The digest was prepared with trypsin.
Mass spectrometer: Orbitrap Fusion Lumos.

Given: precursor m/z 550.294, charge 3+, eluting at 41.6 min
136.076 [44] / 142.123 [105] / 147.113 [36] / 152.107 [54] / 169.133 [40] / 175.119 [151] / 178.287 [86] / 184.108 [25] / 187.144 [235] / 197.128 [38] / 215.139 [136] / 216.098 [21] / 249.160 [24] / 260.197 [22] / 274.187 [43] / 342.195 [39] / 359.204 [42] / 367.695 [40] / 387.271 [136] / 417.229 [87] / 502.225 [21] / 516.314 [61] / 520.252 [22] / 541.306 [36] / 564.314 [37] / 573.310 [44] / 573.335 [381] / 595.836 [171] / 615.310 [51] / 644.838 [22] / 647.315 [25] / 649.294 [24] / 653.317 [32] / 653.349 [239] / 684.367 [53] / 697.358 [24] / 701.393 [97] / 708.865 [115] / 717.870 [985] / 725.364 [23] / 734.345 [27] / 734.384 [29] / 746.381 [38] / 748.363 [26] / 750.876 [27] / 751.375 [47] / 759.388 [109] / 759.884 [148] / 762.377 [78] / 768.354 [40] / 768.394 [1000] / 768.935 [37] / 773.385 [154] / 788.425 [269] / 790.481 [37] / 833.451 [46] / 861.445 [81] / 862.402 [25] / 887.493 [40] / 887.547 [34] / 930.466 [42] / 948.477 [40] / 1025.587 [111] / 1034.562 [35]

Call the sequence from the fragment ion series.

The neutral mass is 1647.860 Da for the 3+ precursor at m/z 550.294.

y ladder as read from the C-terminus, with water plus a proton (19.018) as the base:
y1 175.119: +156.101 = R
y2 274.187: +99.068 = V
y3 387.271: +113.084 = L/I
y4 516.314: +129.043 = E
y5 573.335: +57.021 = G
y6 701.393: +128.058 = Q
y7 788.425: +87.032 = S
y8 887.493: +99.068 = V
y9 1034.562: +147.069 = F
Beyond the last y ion, up to the whole peptide (MH+): 614.31 = residues not identified by this step

b ions: N-terminus first, starting mass one proton (1.007):
b2 215.139: +214.132 = a gap (could be L/I + T, in either order)
b ion 615.310: +400.171 = residues not identified by this step
b ion 762.377: +147.067 = F
b ion 861.445: +99.068 = V
b ion 948.477: +87.032 = S

These steps get as far as [gap 214.132][gap 400.171]FVSQGELVR, leaving the gaps open. L is written for L/I.

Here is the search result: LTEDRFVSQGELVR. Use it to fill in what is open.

214.132 Da is LT, whose residues add up to 214.132.
400.171 Da is EDR, whose residues add up to 400.171.
Total: 1647.858 Da calculated, 1647.860 Da from the precursor.

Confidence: 0.99
What each peak is: 175.119: y1; 274.187: y2; 387.271: y3; 516.314: y4; 573.335: y5; 701.393: y6; 788.425: y7; 887.493: y8; 1034.562: y9; 595.836: y10^2+; 653.349: y11^2+; 717.870: y12^2+; 768.394: y13^2+; 215.139: b2; 615.310: b5; 762.377: b6; 861.445: b7; 948.477: b8; 684.367: y6-NH3; 342.195: y6-H2O^2+; 644.838: y11-NH3^2+; 708.865: y12-H2O^2+; 759.388: y13-H2O^2+; 759.884: y13-NH3^2+; 197.128: b2-H2O; 930.466: b8-H2O; 187.144: a2; 734.384: a6; 833.451: a7; 216.098: internal-SQ; 502.225: internal-TEDR